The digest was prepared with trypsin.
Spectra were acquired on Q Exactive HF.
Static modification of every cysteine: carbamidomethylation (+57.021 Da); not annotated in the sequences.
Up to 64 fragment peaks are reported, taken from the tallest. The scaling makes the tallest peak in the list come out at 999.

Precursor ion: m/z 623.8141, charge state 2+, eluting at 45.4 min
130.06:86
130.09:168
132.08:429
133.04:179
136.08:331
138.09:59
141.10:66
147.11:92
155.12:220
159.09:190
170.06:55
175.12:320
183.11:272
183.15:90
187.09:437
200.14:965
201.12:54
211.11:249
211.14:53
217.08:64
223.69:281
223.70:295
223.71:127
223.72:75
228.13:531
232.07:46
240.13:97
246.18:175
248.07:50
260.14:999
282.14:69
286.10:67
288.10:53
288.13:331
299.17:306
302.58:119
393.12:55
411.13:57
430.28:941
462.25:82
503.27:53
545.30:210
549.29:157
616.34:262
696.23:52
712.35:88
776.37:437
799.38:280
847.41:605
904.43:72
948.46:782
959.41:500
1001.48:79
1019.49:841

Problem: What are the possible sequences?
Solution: NLATACADGVVR (prob. 99%)

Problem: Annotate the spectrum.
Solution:
  175.12 y1
  430.28 y4
  545.30 y5
  616.34 y6
  776.37 y7
  847.41 y8
  948.46 y9
  1019.49 y10
  228.13 b2
  299.17 b3
  1001.48 y10-H2O
  211.11 b2-NH3
  282.14 b3-NH3
  200.14 a2
  232.07 internal AC
  133.04 immonium C(cam)
Probable second peptide in the scan: TWCSYSSEVK (2+, m/z 623.77): y1 147.11, y2 246.18, b2 288.13, y4 462.25, y5 549.29, y6 712.35, y7 799.38, y8 959.41